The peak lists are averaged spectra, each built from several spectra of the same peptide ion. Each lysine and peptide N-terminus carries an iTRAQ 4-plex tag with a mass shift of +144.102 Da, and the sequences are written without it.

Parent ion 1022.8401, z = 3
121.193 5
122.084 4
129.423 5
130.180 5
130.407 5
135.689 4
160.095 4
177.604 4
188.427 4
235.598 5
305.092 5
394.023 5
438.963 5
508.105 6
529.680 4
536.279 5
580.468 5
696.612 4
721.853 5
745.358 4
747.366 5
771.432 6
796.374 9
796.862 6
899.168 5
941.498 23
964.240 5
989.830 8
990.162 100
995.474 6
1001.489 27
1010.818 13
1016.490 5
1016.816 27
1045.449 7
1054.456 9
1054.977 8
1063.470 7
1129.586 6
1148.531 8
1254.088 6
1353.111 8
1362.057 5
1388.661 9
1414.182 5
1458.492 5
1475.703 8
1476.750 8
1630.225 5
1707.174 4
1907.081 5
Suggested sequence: LLS[Phospho]DQT[Phospho]QLKDDVDMLRRENGK
Probability: 0.60
Peak assignments:
- 1476.750: y11
- 796.374: y12^2+
- 1475.703: b9
- 1388.661: b20^2+
- 1254.088: b18-H3PO4^2+
- 990.162: precursor-H3PO4^3+
- 1016.816: precursor-H2O^3+
- 796.862: y12^2+ isotope

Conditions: Species of origin: Mus musculus. Spectra were acquired by HCD fragmentation.